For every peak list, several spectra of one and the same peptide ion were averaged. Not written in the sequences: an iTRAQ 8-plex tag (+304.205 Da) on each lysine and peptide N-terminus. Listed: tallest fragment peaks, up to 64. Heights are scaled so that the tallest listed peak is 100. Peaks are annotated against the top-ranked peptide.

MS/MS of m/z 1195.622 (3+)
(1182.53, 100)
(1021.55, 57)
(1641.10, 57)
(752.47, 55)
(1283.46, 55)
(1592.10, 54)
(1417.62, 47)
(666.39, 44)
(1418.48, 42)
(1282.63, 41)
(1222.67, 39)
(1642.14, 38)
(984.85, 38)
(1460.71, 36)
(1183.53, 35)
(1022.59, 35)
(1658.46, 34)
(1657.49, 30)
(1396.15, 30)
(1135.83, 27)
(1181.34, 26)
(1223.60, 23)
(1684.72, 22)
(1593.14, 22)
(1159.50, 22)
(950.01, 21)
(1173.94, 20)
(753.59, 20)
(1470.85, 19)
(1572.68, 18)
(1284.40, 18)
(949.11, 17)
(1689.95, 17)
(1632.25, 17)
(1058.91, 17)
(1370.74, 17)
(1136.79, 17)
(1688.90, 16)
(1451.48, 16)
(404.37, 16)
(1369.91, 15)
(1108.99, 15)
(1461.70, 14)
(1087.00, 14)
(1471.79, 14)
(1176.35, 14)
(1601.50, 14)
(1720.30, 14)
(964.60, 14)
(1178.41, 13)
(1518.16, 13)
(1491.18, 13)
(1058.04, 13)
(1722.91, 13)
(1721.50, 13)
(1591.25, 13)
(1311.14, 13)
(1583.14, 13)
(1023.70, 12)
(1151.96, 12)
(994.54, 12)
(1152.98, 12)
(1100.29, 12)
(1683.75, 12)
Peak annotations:
ion	m/z
b_1	404.37
b_3	666.39
y_6	752.47
y_6 iso1	753.59
b_12²⁺	949.11
y_8	964.60
b_13²⁺	984.85
b_7	994.54
y_9	1021.55
y_9 iso1	1022.59
b_14²⁺	1058.04
b_15²⁺	1108.99
y_18²⁺	1182.53
b_9	1222.67
b_9 iso1	1223.60
y_11	1282.63
b_19²⁺	1311.14
y_23²⁺	1396.15
b_21²⁺	1417.62
y_24-H2O²⁺	1451.48
y_24²⁺	1460.71
y_13	1470.85
y_13 iso1	1471.79
b_22²⁺	1491.18
y_25²⁺	1518.16
b_23²⁺	1572.68
y_26²⁺	1591.25
b_25²⁺	1657.49
y_15	1688.90
y_15 iso1	1689.95
Candidate peptides: {"VFDEAGALDKLEAFTSFNGPDFYGLPR": "99%"}
Modified residues: only the fixed ones; Chemical formula: C152[13C]14H246N38[15N]2O48; Source protein: Dihydroorotase, mitochondrial (PYR4, O04904); Residues: 311-337; Taxon: Arabidopsis thaliana

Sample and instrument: Sample origin: Arabidopsis thaliana. Note that fragmentation was by CID. Low-resolution MS/MS; allow 0.5 m/z on fragment masses.